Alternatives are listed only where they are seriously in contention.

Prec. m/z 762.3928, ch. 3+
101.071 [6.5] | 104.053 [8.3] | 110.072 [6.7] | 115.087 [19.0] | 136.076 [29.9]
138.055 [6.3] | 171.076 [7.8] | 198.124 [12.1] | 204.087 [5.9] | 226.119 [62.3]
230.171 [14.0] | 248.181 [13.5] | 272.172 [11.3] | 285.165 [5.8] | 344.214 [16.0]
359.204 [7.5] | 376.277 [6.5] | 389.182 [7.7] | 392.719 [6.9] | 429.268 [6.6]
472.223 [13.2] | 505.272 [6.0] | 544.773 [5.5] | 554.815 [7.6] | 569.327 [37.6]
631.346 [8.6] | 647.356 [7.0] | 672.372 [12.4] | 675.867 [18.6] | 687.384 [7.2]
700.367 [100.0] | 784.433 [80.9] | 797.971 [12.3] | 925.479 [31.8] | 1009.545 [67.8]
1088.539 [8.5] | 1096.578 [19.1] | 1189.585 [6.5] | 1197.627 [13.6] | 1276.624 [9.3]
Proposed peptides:
* (tmt)-NPQMPQYTSPQPGSALSPR (almost certain)
Calculated monoisotopic mass: 2284.1473 Da
Mass error: +4.1 ppm
Cleavages seen: 11 of 18
Precursor neutral mass: 2284.157 Da
Order taken from the database: P2-Q3, P5-Q6, P10-Q11, G13-L16, P18-R19
Annotation: 700.367 -> b4+, 784.433 -> y8+, 1009.545 -> y10+, 226.119 -> PQ internal, 569.327 -> b3+, 925.479 -> b6+, 136.076 -> Y immonium, 1096.578 -> y11+, 344.214 -> b1+, 230.171 -> intact tag, 1197.627 -> y12+, 672.372 -> a4+, 198.124 -> PQ-CO internal, 272.172 -> y2+, 1276.624 -> b9+, 1088.539 -> b7+, 104.053 -> M immonium, 389.182 -> PQY internal, 359.204 -> y3+, 687.384 -> y7+, 392.719 -> y8++, 1189.585 -> b8+, 101.071 -> Q immonium, 505.272 -> y10++

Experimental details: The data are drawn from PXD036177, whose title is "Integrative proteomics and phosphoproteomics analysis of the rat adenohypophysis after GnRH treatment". The sample analysed here came from Rattus norvegicus. Recorded for this sample: material: adenohypophysis; multiplexed conditions: negative control and GnRH (gonadorelin) treated. Protein digestion was performed with trypsin. Spectra from Q Exactive HF, fragmentation method HCD.